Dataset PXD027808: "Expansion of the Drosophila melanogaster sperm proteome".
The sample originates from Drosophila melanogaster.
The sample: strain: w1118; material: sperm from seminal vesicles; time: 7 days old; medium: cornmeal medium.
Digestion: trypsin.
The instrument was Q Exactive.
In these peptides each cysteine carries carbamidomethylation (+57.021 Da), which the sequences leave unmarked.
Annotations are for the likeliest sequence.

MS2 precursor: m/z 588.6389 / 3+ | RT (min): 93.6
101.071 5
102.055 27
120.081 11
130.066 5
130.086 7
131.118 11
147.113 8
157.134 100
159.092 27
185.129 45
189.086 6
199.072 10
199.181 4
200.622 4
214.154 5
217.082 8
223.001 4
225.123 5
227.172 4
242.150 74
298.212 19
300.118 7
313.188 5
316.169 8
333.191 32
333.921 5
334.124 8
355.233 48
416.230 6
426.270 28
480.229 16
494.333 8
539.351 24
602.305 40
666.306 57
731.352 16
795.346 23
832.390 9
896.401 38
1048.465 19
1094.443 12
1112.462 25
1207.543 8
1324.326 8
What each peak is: 147.113 y(1) +K, 333.191 y(2) +W, 480.229 y(3) +M(+15.99), 666.306 y(4) +W, 795.346 y(5) +E, 896.401 y(6) +T, 1112.462 y(8) +SE, 185.129 b(2) +AI, 298.212 b(3) +L, 426.270 b(4) +Q, 539.351 b(5) +L, 130.086 y(1)-NH3, 316.169 y(2)-NH3, 416.230 y(3)-CH4SO, 602.305 y(4)-CH4SO, 731.352 y(5)-CH4SO, 1048.465 y(8)-CH4SO, 1094.443 y(8)-H2O, 1207.543 y(9)-H2O, 157.134 a(2), 189.086 internal-SE-CO, 199.072 internal-SE-H2O, 214.154 internal-LQ-CO, 217.082 internal-SE, 242.150 internal-LQ, 334.124 internal-WM(+15.99), 355.233 internal-ILQ, 101.071 imm(Q), 102.055 imm(E), 159.092 imm(W)
Call: AILQLISETEWM(+15.99)WK - near certain, 99%
Mods: oxidation on M12
Precursor error: -0.9 ppm
Share of listed intensity explained: 89%
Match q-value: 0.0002
Protein: Male fertility factor kl3 (kl-3, A8Y5B7)
Position in protein: 711-724
Measured neutral mass: 1762.895 Da
Order not fixed by the main ion series: A1-I2, S7-E8